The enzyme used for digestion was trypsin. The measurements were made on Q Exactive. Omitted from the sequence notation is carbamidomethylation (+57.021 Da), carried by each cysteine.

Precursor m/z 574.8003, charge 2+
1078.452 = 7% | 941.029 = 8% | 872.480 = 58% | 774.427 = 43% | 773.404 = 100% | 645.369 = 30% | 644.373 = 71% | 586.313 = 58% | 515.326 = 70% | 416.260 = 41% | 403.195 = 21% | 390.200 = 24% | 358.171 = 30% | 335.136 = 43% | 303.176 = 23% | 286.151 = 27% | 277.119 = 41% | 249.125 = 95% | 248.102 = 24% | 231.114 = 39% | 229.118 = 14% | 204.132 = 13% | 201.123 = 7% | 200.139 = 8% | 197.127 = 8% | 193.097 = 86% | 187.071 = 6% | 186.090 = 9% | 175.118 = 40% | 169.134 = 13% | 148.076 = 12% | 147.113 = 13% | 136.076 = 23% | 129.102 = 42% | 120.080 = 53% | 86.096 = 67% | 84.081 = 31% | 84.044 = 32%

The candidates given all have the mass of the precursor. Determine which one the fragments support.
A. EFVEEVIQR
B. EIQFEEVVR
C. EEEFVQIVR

A: EFVEEVIQR.

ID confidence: very high, 99%
Annotated peaks: imm(E-H2O) at 84.044; imm(L/I) at 86.096; imm(F) at 120.080; y1 at 175.118; int. VE-CO at 201.123; int. VE at 229.118; a2 at 249.125; b2 at 277.119; y2-NH3 at 286.151; y2 at 303.176; b3-H2O at 358.171; y3 at 416.260; y4 at 515.326; y5 at 644.373; y6 at 773.404; y7 at 872.480